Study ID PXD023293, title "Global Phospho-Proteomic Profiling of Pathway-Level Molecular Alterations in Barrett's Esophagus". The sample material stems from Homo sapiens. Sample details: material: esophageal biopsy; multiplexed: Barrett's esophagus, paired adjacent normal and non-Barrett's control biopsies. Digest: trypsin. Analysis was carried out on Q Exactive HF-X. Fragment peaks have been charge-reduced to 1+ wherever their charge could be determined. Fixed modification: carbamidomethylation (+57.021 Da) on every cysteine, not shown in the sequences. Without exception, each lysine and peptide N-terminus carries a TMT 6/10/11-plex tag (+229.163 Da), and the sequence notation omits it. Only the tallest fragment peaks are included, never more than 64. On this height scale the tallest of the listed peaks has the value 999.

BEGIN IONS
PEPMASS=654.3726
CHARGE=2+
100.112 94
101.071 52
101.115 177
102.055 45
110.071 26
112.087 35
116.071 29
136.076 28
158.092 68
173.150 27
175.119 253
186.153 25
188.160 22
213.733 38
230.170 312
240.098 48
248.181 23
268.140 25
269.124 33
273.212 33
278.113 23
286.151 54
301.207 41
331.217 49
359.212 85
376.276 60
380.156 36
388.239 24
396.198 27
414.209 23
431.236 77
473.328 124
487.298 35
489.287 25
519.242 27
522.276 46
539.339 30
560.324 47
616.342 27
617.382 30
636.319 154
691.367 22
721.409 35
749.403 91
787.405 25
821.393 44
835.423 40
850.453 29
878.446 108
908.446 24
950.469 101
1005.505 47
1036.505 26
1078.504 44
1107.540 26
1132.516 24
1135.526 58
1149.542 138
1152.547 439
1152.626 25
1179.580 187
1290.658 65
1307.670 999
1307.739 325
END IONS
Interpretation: ASTAMGSPK
Estimated confidence: highly likely
Theoretical neutral mass: 1306.7321 Da
Intensity explained: 20%
Bond coverage: 7 of 8
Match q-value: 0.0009
From protein: Isoform 6 of Tenascin (TNC, P24821-6)
Species: Homo sapiens
Peak assignments:
376.276 → y1
473.328 → y2
617.382 → y4
301.207 → b1
388.239 → b2
489.287 → b3
560.324 → b4
691.367 → b5
835.423 → b7
273.212 → a1
1307.739 → parent
230.170 → tag ion